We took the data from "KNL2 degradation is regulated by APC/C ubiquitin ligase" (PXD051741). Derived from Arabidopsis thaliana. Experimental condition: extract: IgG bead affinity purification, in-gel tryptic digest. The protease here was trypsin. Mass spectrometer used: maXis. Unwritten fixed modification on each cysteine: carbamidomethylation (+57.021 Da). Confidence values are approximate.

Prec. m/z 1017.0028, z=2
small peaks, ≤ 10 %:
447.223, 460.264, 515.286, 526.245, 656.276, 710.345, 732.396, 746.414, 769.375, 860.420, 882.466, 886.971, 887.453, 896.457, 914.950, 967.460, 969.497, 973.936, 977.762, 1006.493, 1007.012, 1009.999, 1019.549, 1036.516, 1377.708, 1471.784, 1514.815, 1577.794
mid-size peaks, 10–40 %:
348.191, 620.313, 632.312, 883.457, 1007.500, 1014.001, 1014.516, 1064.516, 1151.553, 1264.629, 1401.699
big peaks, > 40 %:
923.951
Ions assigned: 460.264 y3 +WVR; 632.312 y5 +GD; 860.420 y7 +EV; 1007.500 y8 +F; 1064.516 y9 +G; 1151.553 y10 +S; 1264.629 y11 +L; 1377.708 y12 +L; 1577.794 y14 +AE; 923.951 y17(2+) +PGD; 967.460 y18(2+) +S; 656.276 b7; 769.375 b8 +L; 882.466 b9 +L; 969.497 b10 +S; 1401.699 b14; 914.950 y17-18(2+)
Rank 1: VSPGDAELLSGFEVGDWVR (prob. 0.99)
PTMs: none; Chemical formula: C91H137N23O30; Error: +0.4 ppm; Order not fixed by the main ion series: P3-D5, A6-E7, E13-V14, G15-D16, W17-R19